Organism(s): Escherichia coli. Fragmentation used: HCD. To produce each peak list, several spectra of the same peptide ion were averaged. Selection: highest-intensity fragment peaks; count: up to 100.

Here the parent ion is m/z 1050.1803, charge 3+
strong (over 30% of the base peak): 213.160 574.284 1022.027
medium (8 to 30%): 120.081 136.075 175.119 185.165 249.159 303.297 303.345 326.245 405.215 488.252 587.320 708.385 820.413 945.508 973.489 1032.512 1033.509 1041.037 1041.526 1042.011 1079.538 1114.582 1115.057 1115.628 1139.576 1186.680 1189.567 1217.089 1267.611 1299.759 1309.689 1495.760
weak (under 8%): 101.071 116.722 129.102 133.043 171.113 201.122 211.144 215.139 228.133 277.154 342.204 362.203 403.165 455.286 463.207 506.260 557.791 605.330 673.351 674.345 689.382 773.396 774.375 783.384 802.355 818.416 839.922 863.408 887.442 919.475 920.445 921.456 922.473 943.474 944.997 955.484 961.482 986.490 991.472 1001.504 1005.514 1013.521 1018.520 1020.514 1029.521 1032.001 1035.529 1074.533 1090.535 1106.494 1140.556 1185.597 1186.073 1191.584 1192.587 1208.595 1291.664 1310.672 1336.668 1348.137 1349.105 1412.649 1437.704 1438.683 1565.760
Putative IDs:
1. LVIEC[+57.0215]TGM[+15.9949]ADPGPIIQTFFSHEILC[+57.0215]QR, 99%
Formula: C138H218N36O42S3
Calculated monoisotopic mass: 3147.5191 Da
Explained intensity: 42%
Cleavages seen: 21 of 26
Order not fixed by the main ion series: L1-V2, P13-I14, F19-S20, C25-Q26
Peak labels:
- 175.119: y1
- 463.207: y3
- 689.382: y5
- 818.416: y6
- 955.484: y7
- 1189.567: y9
- 1336.668: y10
- 1437.704: y11
- 1565.760: y12
- 783.384: y12 2+
- 839.922: y13 2+
- 944.997: y15 2+
- 973.489: y16 2+
- 1022.027: y17 2+
- 1079.538: y18 2+
- 1115.057: y19 2+
- 1217.089: y21 2+
- 1267.611: y22 2+
- 213.160: b2
- 326.245: b3
- 455.286: b4
- 773.396: b7
- 920.445: b8
- 991.472: b9
- 1106.494: b10
- 774.375: y12-H2O 2+
- 887.442: y14-H2O 2+
- 1013.521: y17-NH3 2+
- 1208.595: y21-NH3 2+
- 185.165: a2
- 342.204: int(VIE)
- 403.165: int(IEC[+57.0215])
- 101.071: Imm-Q
- 120.081: Imm-F
- 133.043: Imm-C(cam)
- 921.456: b8 13C
- 945.508: y15 2+ 13C